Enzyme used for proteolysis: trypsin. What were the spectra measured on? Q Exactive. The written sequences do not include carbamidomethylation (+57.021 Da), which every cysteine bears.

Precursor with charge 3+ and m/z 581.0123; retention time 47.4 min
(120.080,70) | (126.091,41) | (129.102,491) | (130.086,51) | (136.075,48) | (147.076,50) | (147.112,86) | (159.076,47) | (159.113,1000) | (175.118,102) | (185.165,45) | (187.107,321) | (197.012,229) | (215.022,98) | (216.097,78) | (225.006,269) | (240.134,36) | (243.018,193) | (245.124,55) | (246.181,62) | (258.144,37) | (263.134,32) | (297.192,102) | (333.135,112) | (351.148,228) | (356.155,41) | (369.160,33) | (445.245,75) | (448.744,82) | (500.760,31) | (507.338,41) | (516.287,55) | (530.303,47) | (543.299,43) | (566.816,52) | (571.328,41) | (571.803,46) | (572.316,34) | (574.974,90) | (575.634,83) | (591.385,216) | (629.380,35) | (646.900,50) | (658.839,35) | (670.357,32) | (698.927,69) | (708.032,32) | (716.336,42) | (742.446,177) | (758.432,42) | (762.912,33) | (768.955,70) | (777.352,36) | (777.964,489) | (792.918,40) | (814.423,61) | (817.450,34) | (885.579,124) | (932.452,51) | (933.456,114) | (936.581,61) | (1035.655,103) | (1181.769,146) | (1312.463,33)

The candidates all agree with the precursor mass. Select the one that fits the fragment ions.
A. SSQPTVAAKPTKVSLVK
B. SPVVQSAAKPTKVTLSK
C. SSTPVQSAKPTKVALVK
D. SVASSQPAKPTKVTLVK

D

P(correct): 99%
Fragment annotation: 147.112 y1 +K; 246.181 y2 +V; 885.579 y8; 507.338 y9^2+ +K; 1181.769 y11 +PA; 591.385 y11^2+; 698.927 y13^2+ +SQ; 742.446 y14^2+ +S; 777.964 y15^2+ +A; 187.107 b2 +SV; 258.144 b3 +A; 129.102 y1-H2O; 130.086 y1-NH3; 646.900 y12-NH3^2+; 768.955 y15-H2O^2+; 240.134 b3-H2O; 159.113 a2; 159.076 internal AS; 216.097 internal SQ; 297.192 internal PAK